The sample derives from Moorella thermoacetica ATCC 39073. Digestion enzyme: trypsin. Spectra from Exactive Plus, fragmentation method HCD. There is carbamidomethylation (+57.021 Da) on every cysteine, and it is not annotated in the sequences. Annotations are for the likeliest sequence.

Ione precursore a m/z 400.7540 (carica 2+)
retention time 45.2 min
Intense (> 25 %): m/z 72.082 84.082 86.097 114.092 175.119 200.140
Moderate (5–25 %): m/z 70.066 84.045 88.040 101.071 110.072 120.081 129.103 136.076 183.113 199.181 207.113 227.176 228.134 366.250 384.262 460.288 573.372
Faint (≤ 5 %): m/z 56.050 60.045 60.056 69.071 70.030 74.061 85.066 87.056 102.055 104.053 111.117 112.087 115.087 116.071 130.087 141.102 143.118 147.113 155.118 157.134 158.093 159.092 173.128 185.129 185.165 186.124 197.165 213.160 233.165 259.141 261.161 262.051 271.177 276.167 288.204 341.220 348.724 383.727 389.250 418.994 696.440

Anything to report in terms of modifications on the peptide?
Modifications to report: none.

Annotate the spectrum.
74.061: T immonium, 86.097: L/I immonium, 87.056: a_1+, 112.087: R-NH3 immonium, 157.134: internal-LA-CO, 158.093: y_1-NH3+, 175.119: y_1+, 185.129: internal-LA, 199.181: internal-LL-CO, 200.140: a_2+, 227.176: internal-LL, 228.134: b_2+, 259.141: y_2-NH3+, 276.167: y_2+, 341.220: b_3+, 389.250: y_3+, 460.288: y_4+, 573.372: y_5+

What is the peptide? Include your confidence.
NLLALTR (0.99)

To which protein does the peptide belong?
Transcription-repair-coupling factor (mfd, Q2RMB9), residues 1089 to 1095 (not unique: other genes encoding it, 1).